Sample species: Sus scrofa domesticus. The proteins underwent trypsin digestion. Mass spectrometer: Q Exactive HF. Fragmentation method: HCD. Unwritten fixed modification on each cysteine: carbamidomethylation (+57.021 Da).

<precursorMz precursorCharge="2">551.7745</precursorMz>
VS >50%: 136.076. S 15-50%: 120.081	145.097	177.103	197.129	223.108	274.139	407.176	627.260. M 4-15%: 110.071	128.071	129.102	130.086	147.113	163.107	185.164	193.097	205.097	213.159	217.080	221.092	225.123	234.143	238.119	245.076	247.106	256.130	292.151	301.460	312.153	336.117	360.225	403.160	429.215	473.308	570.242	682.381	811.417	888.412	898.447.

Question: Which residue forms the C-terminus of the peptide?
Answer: The residue is lysine (K).

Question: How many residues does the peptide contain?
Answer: Peptide length = 10 residues.

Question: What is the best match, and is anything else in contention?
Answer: GFSETSFLSK (99%)

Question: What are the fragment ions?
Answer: imm(F) = 120.081 | y1-H2O = 129.102 | y1-NH3 = 130.086 | y1 = 147.113 | a2 = 177.103 | b2 = 205.097 | y2 = 234.143 | b4-H2O = 403.160 | y6 = 682.381 | y7 = 811.417 | y8 = 898.447

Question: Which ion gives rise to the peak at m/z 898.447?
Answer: That's y8 at m/z 898.447, in other words the last 8 residues (SETSFLSK), charge 1+.

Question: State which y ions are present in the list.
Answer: y1, y2, y6, y7 and y8.